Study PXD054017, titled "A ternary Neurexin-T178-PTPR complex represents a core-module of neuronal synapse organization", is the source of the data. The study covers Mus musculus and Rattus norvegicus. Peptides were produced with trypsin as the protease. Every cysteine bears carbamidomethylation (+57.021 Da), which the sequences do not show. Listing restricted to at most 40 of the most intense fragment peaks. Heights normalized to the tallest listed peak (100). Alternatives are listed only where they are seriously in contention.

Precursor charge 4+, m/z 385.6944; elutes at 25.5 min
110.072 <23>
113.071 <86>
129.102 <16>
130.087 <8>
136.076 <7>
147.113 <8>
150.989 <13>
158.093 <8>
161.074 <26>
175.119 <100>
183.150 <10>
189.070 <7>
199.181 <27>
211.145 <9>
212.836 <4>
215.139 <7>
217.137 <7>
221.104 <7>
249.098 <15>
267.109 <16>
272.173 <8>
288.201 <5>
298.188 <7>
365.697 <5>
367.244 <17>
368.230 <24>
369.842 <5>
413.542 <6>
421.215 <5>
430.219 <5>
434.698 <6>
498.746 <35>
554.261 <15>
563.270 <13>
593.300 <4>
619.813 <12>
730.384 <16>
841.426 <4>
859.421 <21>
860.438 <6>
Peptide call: GMIIEHEGDRPASK 99%
PTMs: none
Chemical formula: C64H106N20O22S
Monoisotopic mass: 1538.7511 Da
Precursor mass error: -1.7 ppm
Intensity explained: 36%
Bonds covered: 7 of 13
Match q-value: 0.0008
Neutral mass: 1538.748 Da
Residues the ladder does not order: G1-M2, G8-S13
Peaks accounted for:
- y9^2, 498.75
- a2, 161.07
- H immonium, 110.07
- y8, 859.42
- y1-18, 129.10
- y7, 730.38
- y10-18^2, 554.26
- y10^2, 563.27
- y11^2, 619.81
- y1, 147.11
- y1-17, 130.09
- b2, 189.07
- y11^3, 413.54
- y8-18^2, 421.22
- y7^2, 365.70
- y8^2, 430.22
- y8-18, 841.43